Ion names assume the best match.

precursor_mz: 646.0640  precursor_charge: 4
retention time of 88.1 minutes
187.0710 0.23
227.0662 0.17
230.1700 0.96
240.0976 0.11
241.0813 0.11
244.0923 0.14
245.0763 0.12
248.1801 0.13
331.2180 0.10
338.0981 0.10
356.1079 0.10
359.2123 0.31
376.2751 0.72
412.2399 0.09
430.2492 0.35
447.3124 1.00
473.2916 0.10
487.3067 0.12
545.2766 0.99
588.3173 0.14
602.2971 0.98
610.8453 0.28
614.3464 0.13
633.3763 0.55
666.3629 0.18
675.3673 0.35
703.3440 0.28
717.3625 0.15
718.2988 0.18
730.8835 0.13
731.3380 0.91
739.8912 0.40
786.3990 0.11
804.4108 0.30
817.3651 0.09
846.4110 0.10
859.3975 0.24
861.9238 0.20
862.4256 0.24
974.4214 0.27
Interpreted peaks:
y1+: 376.2751
y2+: 447.3124
y4+: 633.3763
y7++: 610.8453
y8++: 675.3673
y9++: 739.8912
y10++: 804.4108
y11++: 861.9238
b1+: 359.2123
b2+: 430.2492
b3+: 545.2766
b4+: 602.2971
b5+: 731.3380
b6+: 859.3975
b7+: 974.4214
y6-NH3+: 846.4110
y8-H2O++: 666.3629
y9-H2O++: 730.8835
b2-H2O+: 412.2399
a1+: 331.2180
a5+: 703.3440
int(AD): 187.0710
int(DE-H2O): 227.0662
int(QD): 244.0923
int(DE): 245.0763
int(K(tmt)D): 473.2916
int(EK(tmt)): 487.3067
int(K(tmt)DD): 588.3173
int(EK(tmt)DD): 717.3625
intact tag: 230.1700
y11++ M+1: 862.4256
Proposed peptides: {"(tmt)-EADGEQDEEEK(tmt)DDGEAK(tmt)": "almost certain"}
Modifications: a TMT 6/10/11-plex tag on the N-terminus, a TMT 6/10/11-plex tag on K11 and a TMT 6/10/11-plex tag on K17; Elemental formula: C97[13C]12H172N23[15N]3O45; Error: -0.6 ppm; Intensity explained: 91%; Backbone bonds with an ion: 13 of 16; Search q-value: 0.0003; Source protein: Cell division cycle and apoptosis regulator protein 1 (CCAR1, Q8IX12); Protein positions: 607-623; Taxon: Homo sapiens

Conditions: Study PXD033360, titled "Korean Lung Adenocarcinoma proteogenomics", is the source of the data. The sample derives from Homo sapiens. Conditions of this sample: material: lung tissue; clinical group: never-smoker lung adenocarcinoma without EGFR or ALK alteration; extract: tryptic peptides, high-pH reversed-phase fraction, global proteome; fraction: 10. Proteins were proteolysed with trypsin. Peptides were fragmented with HCD and the spectra were recorded on Q Exactive.